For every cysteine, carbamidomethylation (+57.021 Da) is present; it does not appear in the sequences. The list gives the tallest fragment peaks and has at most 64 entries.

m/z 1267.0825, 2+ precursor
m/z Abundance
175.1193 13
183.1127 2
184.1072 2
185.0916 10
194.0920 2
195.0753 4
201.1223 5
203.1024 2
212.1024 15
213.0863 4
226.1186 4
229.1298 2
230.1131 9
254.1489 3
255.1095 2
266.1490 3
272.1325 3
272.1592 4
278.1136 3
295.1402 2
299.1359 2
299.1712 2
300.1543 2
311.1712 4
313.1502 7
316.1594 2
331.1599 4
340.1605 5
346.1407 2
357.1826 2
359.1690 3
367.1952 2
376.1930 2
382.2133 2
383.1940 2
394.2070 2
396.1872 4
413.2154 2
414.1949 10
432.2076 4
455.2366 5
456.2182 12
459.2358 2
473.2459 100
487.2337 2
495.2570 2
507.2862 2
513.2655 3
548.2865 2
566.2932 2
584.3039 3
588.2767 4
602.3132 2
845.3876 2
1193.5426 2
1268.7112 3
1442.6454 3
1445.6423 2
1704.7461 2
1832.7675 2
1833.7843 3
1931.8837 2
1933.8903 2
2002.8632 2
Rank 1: TTQTVAVEFDTFYNAAWDPSNR (0.99)
Modified residues: none
Share of listed intensity explained: 76%
Bond coverage: 11 of 21
Measured neutral mass: 2532.150 Da
Fragment assignments:
- y1, 175.1193
- y3, 376.1930
- y4, 473.2459
- y5, 588.2767
- y7, 845.3876
- y10, 1193.5426
- y15, 1832.7675
- b2, 203.1024
- b3, 331.1599
- b4, 432.2076
- b6, 602.3132
- y2-NH3, 272.1325
- y3-NH3, 359.1690
- y4-H2O, 455.2366
- y4-NH3, 456.2182
- b2-H2O, 185.0916
- b3-H2O, 313.1502
- b4-H2O, 414.1949
- b5-H2O, 513.2655
- b6-H2O, 584.3039
- internal TV-H2O, 183.1127
- internal TV, 201.1223
- internal TQ-H2O, 212.1024
- internal DP, 213.0863
- internal TQ, 230.1131
- internal TVA-H2O, 254.1489
- internal TVA, 272.1592
- internal YN, 278.1136
- internal PSN, 299.1359
- internal AVE, 300.1543
- y15 13C, 1833.7843

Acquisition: enzyme=trypsin. Dissociation method: HCD.